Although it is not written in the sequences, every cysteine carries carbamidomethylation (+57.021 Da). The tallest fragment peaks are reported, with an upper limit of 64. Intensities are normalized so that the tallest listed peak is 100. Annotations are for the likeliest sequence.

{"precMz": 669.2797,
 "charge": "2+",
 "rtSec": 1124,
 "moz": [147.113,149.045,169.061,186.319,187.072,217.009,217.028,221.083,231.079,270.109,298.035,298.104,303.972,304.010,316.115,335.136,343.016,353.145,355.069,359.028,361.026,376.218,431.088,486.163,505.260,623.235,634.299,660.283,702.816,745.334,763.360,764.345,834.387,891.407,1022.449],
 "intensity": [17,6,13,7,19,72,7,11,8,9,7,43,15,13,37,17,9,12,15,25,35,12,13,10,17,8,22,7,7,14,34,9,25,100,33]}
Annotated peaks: 147.113 (y1+ +K), 376.218 (y3+ +TQ), 505.260 (y4+ +E), 634.299 (y5+ +E), 834.387 (y7+ +AE), 891.407 (y8+ +G), 1022.449 (y9+ +M), 187.072 (b2+ +EG), 316.115 (b3+ +E), 745.334 (y6-H2O+), 169.061 (b2-H2O+), 298.104 (b3-H2O+), 486.163 (b5-H2O+), 660.283 (precursor-H2O++)
Leading candidate: EGEMGAEEETQK, 99%
Formula: C52H84N14O25S
Calculated mass: 1336.5453 Da
Intensity explained: 52%
Observed mass: 1336.545 Da

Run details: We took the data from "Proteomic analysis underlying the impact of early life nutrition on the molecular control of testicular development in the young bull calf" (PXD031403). Derived from Bos taurus. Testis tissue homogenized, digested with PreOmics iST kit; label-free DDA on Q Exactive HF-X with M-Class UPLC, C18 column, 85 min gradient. Sample conditions: material: testes parenchyma. The digestion used trypsin. Precursors were fragmented using HCD.